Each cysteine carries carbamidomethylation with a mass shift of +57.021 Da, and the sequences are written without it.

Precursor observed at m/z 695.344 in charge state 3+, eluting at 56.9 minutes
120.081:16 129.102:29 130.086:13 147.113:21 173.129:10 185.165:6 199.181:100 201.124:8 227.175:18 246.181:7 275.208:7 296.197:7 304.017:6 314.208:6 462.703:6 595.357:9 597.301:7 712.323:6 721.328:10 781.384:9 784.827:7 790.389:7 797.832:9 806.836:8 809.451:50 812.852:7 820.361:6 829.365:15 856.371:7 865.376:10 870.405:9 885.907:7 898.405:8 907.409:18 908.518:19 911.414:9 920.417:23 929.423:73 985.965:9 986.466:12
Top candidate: LISLTDENALSGNEELTVK with a calcium ion in place of two protons (+37.947 Da) (unlocalised) (prob. 40%)
Measured neutral mass: 2083.010 Da
Identified fragments: y1-H2O 129.102, y1-NH3 130.086, y1 147.113, internal IS-CO 173.129, a2 199.181, internal IS 201.124, b2 227.175, y2 246.181, b3-H2O 296.197, b3 314.208, y13-H2O 2+ 712.323, y13 2+ 721.328, y15-H2O 2+ 820.361, y15 2+ 829.365, y16 2+ 885.907, y17-H2O 2+ 920.417, y17 2+ 929.423, y18 2+ 985.965, y18 2+ 13C 986.466

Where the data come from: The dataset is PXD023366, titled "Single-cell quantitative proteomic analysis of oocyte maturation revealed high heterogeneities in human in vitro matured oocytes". The material is from Homo sapiens. Recorded for this sample: material: oocyte (single cell); time: metaphase II; treatment: in vivo maturation. Cleavage enzyme: trypsin. Setup: Q Exactive HF, HCD.